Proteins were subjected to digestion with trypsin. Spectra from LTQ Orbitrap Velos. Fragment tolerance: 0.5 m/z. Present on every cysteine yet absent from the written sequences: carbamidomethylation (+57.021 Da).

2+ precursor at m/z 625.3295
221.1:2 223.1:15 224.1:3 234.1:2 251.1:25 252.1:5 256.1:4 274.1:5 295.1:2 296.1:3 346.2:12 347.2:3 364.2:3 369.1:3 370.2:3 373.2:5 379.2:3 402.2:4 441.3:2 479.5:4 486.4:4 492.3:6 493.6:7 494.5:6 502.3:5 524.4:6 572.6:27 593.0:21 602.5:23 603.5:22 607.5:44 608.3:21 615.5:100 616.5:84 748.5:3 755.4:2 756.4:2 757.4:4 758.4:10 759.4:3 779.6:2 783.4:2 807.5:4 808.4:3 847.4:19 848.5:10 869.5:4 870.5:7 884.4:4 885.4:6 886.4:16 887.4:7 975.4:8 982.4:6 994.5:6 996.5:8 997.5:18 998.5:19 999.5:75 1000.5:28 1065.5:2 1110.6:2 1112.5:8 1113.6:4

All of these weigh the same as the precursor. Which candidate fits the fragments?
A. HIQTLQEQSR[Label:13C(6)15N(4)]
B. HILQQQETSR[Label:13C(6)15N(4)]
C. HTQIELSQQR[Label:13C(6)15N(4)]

Option B. Matched fragment ions of the b and y series: 6 for A, 12 for B and 3 for C.

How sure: secure
Explained peaks: 223.1 [a2], 234.1 [b2-NH3], 251.1 [b2], 346.2 [b3-H2O], 364.2 [b3], 373.2 [y3], 492.3 [b4], 502.3 [y4], 748.5 [b6], 758.4 [y6], 759.4 [y6 M+1], 869.5 [y7-NH3], 886.4 [y7], 887.4 [y7 M+1], 982.4 [y8-NH3], 999.5 [y8], 1000.5 [y8 M+1], 1065.5 [b9], 1112.5 [y9], 1113.6 [y9 M+1]